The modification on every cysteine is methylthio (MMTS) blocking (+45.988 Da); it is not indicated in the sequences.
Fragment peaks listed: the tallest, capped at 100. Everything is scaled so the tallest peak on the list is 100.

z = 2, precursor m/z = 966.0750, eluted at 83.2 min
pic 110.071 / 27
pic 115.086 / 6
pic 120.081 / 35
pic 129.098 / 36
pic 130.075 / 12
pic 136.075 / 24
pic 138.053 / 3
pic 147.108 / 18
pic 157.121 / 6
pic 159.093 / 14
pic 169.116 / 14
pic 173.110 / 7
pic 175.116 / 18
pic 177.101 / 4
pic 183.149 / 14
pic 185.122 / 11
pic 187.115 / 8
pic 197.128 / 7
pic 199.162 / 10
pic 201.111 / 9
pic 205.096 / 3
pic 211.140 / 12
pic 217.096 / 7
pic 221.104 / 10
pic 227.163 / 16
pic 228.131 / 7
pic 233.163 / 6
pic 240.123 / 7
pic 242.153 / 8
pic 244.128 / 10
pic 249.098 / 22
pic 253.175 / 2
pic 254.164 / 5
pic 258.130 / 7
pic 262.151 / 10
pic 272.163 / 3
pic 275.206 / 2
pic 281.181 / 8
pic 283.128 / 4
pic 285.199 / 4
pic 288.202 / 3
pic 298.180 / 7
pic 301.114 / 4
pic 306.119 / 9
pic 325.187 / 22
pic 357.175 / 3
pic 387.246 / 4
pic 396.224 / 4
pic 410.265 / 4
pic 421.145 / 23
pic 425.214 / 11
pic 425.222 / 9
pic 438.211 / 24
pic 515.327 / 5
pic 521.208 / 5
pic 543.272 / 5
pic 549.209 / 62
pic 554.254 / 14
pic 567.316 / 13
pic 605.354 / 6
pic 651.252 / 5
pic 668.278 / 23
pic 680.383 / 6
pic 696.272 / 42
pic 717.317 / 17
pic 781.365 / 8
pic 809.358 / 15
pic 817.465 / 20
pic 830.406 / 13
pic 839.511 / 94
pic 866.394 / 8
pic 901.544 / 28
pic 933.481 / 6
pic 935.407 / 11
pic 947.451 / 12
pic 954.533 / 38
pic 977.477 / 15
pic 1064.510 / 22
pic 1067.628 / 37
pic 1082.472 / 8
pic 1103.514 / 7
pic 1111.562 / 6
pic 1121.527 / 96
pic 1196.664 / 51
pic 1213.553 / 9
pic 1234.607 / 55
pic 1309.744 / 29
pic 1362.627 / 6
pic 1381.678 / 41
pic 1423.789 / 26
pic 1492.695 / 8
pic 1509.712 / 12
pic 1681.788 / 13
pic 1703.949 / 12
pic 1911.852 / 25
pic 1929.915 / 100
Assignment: LLAPLNLEIDPNIQVIR
Conf.: firm, 99%
Next best: none in contention
Modifications: none | Formula: C88H151N23O25 | Calculated mass: 1930.1251 Da | Precursor mass error: +5.3 ppm | Bond coverage: 10 of 16
Identified fragments: 175.12 y1 | 288.20 y2 | 325.19 internal-PLN | 357.18 internal-NLE | 396.22 internal-APLN | 515.33 y4 | 567.32 internal-PLNLE | 605.35 b6-NH3 | 817.47 y14++ | 839.51 y7 | 954.53 y8 | 1067.63 y9 | 1196.66 y10 | 1309.74 y11 | 1423.79 y12

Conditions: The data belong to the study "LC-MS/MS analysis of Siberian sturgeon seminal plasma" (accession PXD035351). Sample: Acipenser baerii. Proteomic characterisation of seminal plasma from mature male Siberian sturgeon after hormone-induced spermiation, combining gel-free LC-MS/MS with 2DE and blue native/SDS-PAGE. There are no experimental groups; six males were sampled and each sample was acquired over several MS1 scan ranges. Seminal plasma by double centrifugation, 3 kDa concentration; TCEP reduction, MMTS alkylation, trypsin digestion, HLB desalting; Evosep One with C18 column, Orbitrap Exploris 480 DDA HCD, four MS1 ranges (350-600, 600-800, 800-1400, 350-1400 m/z). Conditions of this sample: material: seminal plasma; treatment: LH-RH injection. Digestion was done with trypsin. Data were collected on Orbitrap Exploris 480.